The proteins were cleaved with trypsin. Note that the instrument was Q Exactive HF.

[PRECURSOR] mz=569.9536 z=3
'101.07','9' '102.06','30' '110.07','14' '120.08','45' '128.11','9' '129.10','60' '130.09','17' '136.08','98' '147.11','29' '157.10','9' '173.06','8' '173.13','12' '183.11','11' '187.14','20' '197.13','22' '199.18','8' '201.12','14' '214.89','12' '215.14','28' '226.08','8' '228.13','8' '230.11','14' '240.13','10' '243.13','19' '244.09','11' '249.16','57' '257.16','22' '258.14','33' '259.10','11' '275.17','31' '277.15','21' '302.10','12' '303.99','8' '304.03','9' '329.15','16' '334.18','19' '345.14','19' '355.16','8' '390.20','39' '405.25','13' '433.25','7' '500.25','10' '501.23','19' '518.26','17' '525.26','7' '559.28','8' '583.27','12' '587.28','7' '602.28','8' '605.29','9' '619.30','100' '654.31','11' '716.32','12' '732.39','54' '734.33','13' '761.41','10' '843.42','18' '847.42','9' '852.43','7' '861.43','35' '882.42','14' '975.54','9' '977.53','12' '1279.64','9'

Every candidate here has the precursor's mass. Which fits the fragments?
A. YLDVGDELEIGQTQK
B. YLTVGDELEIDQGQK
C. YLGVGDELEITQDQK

Candidate C.

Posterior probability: 99%
Fragment matches: 147.11 y(1), 275.17 y(2), 390.20 y(3), 518.26 y(4), 619.30 y(5), 732.39 y(6), 861.43 y(7), 277.15 b(2), 334.18 b(3), 433.25 b(4), 605.29 b(6), 734.33 b(7), 847.42 b(8), 129.10 y(1)-H2O, 130.09 y(1)-NH3, 257.16 y(2)-H2O, 258.14 y(2)-NH3, 500.25 y(4)-H2O, 501.23 y(4)-NH3, 602.28 y(5)-NH3, 843.42 y(7)-H2O, 587.28 b(6)-H2O, 716.32 b(7)-H2O, 249.16 a(2), 405.25 a(4), 157.10 GV internal, 173.06 GD internal, 187.14 IT-CO internal, 197.13 IT-H2O internal, 215.14 IT internal, 230.11 TQ internal, 243.13 EL internal, 244.09 QD internal, 302.10 GDE internal, 329.15 GVGD internal, 345.14 TQD internal, 101.07 Imm-Q, 102.06 Imm-E, 136.08 Imm-Y